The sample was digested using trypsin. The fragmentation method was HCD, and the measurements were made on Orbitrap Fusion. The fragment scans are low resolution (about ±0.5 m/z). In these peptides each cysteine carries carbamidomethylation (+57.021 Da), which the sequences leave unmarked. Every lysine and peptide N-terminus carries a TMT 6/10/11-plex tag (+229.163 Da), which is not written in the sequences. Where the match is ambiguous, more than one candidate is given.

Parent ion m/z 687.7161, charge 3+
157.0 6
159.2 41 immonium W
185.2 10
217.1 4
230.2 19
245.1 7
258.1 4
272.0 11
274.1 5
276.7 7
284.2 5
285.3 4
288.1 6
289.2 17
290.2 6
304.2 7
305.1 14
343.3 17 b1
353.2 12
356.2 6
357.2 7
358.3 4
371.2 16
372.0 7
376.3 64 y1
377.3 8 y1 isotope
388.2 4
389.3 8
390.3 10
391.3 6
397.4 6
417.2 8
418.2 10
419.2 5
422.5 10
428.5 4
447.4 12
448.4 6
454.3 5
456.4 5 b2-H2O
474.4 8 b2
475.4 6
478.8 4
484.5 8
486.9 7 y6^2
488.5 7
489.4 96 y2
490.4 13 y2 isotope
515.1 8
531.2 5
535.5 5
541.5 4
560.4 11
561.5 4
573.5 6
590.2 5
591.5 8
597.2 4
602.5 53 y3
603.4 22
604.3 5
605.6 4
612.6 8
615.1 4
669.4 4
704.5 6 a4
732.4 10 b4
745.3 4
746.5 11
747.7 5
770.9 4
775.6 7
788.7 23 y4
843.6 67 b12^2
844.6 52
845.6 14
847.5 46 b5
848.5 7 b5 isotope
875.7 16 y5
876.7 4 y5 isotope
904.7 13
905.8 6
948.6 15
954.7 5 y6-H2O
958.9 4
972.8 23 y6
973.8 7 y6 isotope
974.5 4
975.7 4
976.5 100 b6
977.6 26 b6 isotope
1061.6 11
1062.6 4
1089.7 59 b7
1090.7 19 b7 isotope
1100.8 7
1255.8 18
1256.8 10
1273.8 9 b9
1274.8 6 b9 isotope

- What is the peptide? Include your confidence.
  LMEEDELPSWIIK
Est. probability: 99%
Also possible: none

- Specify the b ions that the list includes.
  b1, b2, b4, b5, b6, b7, b9 and b12.

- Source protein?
  SWI/SNF-related matrix-associated actin-dependent regulator of chromatin subfamily A member 2 (SMARCA2, P51531), residues 1274 to 1286; the same sequence is also encoded elsewhere (other genes: 1).